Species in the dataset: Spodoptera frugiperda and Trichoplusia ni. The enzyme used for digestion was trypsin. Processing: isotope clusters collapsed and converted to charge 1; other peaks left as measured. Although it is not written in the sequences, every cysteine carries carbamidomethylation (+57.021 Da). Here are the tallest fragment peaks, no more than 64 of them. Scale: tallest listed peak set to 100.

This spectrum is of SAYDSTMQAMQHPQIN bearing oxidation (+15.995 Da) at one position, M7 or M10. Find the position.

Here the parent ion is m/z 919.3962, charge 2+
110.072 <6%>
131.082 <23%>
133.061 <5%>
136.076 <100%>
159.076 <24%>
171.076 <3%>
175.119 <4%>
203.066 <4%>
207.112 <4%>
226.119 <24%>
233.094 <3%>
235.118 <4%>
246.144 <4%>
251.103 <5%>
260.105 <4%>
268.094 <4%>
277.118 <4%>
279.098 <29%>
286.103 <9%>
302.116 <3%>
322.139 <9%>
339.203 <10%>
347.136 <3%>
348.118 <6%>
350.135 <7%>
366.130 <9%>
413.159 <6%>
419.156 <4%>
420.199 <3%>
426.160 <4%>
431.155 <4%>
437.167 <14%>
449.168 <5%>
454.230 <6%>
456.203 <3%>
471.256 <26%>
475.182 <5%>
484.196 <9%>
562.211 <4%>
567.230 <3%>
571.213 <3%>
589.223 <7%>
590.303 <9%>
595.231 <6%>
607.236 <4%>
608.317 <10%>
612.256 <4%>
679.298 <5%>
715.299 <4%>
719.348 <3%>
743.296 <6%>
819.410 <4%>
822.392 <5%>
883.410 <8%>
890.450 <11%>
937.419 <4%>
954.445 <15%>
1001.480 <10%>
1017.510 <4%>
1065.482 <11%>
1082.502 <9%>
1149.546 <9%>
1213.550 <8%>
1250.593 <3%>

The signal assigned to y(7) at 883.410, y(8) at 954.445 and y(9) at 1082.502 is compatible with M10 and not with M7. Site = M10; peptide = SAYDSTMQAM(ox)QHPQIN.

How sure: 99%
Peak annotations: y(1) (133.06), y(2) (246.14), y(4) (471.26), y(5) (608.32), y(7) (883.41), y(8) (954.45), y(9) (1082.50), y(10) (1213.55), b(2) (159.08), b(3) (322.14), b(4) (437.17), y(4)-NH3 (454.23), y(6)-NH3 (719.35), y(7)-CH4SO (819.41), y(8)-CH4SO (890.45), y(8)-NH3 (937.42), y(9)-NH3 (1065.48), y(10)-CH4SO (1149.55), y(11)-CH4SO (1250.59), b(4)-H2O (419.16), b(6)-H2O (607.24), a(2) (131.08), int(DS) (203.07), int(PQ) (226.12), int(TM) (233.09), int(HP) (235.12), int(YD-CO) (251.10), int(MQ) (260.11), int(YD) (279.10), int(PQI) (339.20), int(QAM(ox)) (347.14), int(YDS-H2O) (348.12), int(AYD) (350.14), int(YDS) (366.13), int(M(ox)QH) (413.16), int(AM(ox)QH) (484.20), immonium H (110.07), immonium Y (136.08)